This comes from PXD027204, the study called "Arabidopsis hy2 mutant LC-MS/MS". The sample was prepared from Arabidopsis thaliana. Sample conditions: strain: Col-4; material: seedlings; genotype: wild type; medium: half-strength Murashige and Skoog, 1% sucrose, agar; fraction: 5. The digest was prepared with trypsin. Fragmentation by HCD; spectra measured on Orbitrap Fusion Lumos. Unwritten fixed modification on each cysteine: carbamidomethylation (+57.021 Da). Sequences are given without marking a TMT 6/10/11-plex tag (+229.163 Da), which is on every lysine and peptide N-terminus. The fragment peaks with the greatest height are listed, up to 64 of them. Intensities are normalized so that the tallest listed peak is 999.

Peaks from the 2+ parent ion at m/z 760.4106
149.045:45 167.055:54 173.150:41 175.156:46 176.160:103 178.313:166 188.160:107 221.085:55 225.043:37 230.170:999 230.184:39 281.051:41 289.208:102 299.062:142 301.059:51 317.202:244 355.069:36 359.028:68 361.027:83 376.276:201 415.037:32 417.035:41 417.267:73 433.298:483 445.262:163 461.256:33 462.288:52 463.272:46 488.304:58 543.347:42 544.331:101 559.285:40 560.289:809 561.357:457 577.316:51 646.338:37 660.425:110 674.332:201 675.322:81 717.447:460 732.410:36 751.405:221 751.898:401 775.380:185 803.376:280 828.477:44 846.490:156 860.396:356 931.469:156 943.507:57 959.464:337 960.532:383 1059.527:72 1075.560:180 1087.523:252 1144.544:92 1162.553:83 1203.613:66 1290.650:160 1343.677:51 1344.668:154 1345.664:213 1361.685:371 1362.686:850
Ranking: {"SQDNEGVQGK": "99%"}
Modifications: only the fixed ones
Chemical formula: C57[13C]8H108N16[15N]2O23
Monoisotopic mass: 1518.8044 Da
Error: +1.5 ppm
Matched intensity: 69%
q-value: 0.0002
Residues whose order the peaks leave open: none
What each peak is:
  230.170 intact tag
  289.208 a1
  317.202 b1
  376.276 y1
  417.267 a2
  433.298 y2
  445.262 b2
  543.347 y3-18
  544.331 y3-17
  560.289 b3
  561.357 y3
  646.338 a4
  660.425 y4
  674.332 b4
  717.447 y5
  751.405 parent-18(2+)
  751.898 parent-17(2+)
  775.380 a5
  803.376 b5
  828.477 y6-18
  846.490 y6
  860.396 b6
  931.469 a7
  943.507 y7-17
  959.464 b7
  960.532 y7
  1059.527 a8
  1075.560 y8
  1087.523 b8
  1144.544 b9
  1203.613 y9